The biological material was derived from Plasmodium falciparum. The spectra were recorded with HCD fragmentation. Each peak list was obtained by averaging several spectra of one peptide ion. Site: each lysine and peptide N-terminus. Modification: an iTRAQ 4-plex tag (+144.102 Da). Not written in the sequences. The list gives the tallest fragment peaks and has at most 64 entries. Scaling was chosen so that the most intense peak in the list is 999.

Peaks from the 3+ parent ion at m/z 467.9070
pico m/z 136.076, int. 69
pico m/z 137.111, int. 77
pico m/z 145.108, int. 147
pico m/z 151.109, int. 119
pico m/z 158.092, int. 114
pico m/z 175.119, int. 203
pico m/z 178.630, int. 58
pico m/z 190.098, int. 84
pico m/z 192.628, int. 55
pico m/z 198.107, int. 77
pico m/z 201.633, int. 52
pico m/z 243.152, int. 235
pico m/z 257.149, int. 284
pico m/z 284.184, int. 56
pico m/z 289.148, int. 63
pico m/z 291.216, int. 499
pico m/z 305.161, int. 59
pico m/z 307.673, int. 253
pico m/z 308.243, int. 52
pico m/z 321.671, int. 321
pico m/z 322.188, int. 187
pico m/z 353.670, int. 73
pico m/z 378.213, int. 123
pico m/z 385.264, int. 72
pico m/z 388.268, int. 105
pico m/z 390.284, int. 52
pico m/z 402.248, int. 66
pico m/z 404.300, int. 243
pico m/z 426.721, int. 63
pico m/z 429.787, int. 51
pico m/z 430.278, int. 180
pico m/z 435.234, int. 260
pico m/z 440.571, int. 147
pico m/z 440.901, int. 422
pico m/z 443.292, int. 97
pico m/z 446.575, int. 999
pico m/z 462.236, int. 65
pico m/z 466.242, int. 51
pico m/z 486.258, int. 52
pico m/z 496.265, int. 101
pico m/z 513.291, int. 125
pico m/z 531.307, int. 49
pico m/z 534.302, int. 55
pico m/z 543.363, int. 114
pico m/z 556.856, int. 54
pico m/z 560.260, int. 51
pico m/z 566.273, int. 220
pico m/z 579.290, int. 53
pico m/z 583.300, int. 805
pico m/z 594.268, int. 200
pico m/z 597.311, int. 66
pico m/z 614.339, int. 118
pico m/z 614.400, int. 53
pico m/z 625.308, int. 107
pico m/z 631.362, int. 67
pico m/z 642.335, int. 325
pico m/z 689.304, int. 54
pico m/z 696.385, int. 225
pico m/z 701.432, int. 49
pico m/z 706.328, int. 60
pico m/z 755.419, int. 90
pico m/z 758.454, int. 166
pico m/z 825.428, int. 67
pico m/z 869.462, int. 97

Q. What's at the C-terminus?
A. R, arginine.

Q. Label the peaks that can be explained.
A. 446.575 (precursor-CH4SO 3+) | 583.300 (y4) | 642.335 (b4-CH4SO) | 696.385 (y5) | 566.273 (y4-NH3) | 175.119 (y1) | 322.188 (y2) | 145.108 (intact tag) | 513.291 (b3-CH4SO) | 151.109 (b1 2+) | 158.092 (y1-NH3) | 869.462 (b6-CH4SO) | 755.419 (b5-CH4SO) | 353.670 (b4 2+) | 825.428 (y6) | 462.236 (precursor-NH3 3+) | 289.148 (b3 2+) | 706.328 (b4) | 305.161 (y2-NH3) | 689.304 (b4-NH3) | 560.260 (b3-NH3)

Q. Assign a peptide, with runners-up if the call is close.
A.
* RM(+15.99)EELNFFR 0.99

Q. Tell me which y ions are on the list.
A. y1, y2, y4, y5 and y6.

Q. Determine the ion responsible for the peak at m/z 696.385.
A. The peak at m/z 696.385 is the ion y5, which here means the last 5 residues (LNFFR), charge 1+.

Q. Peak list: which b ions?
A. b1, b3 and b4.